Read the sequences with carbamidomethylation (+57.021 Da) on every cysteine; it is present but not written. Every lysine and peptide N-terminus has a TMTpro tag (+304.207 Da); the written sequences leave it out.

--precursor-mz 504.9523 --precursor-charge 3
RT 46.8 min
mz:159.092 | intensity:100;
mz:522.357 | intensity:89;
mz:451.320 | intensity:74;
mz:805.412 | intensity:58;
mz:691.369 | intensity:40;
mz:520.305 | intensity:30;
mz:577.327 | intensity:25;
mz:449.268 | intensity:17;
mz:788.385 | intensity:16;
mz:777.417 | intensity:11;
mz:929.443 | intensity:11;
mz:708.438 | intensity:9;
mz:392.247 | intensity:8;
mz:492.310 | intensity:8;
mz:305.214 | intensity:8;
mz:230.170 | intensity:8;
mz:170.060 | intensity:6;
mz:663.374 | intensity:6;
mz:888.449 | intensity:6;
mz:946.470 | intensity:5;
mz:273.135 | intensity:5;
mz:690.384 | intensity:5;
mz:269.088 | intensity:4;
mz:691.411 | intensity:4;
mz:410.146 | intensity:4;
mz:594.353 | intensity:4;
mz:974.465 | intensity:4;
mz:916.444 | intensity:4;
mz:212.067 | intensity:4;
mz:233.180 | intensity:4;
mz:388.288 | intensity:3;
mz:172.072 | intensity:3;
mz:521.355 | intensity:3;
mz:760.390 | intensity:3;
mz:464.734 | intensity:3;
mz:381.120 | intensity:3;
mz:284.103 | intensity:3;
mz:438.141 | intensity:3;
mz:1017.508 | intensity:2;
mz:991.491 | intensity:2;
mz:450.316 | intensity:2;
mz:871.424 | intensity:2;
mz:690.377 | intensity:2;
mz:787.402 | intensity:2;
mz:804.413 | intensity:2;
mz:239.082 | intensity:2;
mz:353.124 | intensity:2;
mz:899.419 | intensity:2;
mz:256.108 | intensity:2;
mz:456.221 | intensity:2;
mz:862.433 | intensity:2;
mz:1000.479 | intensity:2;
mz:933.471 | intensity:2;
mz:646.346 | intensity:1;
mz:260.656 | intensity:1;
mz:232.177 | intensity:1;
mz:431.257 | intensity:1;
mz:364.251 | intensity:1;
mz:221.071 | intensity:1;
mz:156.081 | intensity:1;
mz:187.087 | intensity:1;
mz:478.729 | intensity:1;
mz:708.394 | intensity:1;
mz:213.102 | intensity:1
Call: SGAGNNWAK
Confidence in the match: confident
Elemental formula: C54[13C]14H107N15[15N]4O19
Theoretical neutral mass: 1511.8342 Da
Share of listed intensity explained: 81%
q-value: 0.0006
Observed mass: 1511.835 Da
Peptide ends: one end was not made by the enzyme
Fragment ions:
159.09	W immonium
522.36	y2
451.32	y1
805.41	b6
691.37	b5
520.31	b3
577.33	b4
449.27	b2
788.39	b6-NH3
777.42	a6
708.44	y3
392.25	b1
492.31	a3
305.21	tag ion
663.37	a5
691.41	y3-NH3
974.47	b7-NH3
172.07	int(GN)
991.49	b7
787.40	b6-H2O
431.26	b2-H2O
364.25	a1

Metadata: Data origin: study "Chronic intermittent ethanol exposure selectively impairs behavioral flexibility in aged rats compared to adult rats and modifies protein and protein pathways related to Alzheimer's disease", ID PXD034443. The sample is from Rattus norvegicus. Experimental condition: material: hippocampus; time: young adult (8 weeks old at start); tmt mix: ethanol gavage and water gavage rats; fraction: 8. The proteins underwent trypsin digestion. Instrument of acquisition: Q Exactive HF.